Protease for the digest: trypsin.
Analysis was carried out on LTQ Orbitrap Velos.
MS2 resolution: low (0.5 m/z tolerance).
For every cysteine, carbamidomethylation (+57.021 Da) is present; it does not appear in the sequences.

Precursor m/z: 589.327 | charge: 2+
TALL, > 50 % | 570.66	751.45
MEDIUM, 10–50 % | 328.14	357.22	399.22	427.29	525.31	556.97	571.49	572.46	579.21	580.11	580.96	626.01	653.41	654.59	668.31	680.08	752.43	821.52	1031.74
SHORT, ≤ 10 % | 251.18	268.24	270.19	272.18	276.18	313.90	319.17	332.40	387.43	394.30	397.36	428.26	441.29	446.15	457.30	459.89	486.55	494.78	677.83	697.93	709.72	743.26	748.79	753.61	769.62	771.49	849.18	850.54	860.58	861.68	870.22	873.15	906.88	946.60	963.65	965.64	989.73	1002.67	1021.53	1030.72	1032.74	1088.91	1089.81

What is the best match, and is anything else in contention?
  LVDVPEPAPIGA (0.99)

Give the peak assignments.
b3	328.14
y4	357.22
a4	399.22
b4	427.29
y5	428.26
y6	525.31
parent-H2O^2	580.11
b6	653.41
b6+i	654.59
y8	751.45
y8+i	752.43
b8	821.52
y9	850.54
y10	965.64
b10	1031.74
b10+i	1032.74

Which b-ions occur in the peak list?
b3, b4, b6, b8 and b10.